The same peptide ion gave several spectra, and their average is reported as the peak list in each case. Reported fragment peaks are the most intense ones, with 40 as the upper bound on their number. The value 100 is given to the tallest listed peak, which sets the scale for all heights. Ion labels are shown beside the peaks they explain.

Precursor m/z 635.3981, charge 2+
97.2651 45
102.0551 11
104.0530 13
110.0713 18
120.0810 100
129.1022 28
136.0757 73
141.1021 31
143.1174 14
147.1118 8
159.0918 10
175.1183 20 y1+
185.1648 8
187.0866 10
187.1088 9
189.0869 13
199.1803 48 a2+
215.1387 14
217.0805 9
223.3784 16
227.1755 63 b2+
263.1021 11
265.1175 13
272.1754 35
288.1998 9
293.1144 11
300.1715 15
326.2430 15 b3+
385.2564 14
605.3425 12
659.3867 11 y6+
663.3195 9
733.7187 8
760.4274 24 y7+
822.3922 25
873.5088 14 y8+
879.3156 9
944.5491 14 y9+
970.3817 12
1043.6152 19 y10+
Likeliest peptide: ILVAITNAVLSR
Confidence in the match: very high
Formula: C57H104N16O16 | Intensity explained: 27% | Backbone bonds with an ion: 6 of 11 | Taxon: Escherichia coli

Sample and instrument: In terms of species, the sample is from Escherichia coli. The spectra were recorded with HCD fragmentation.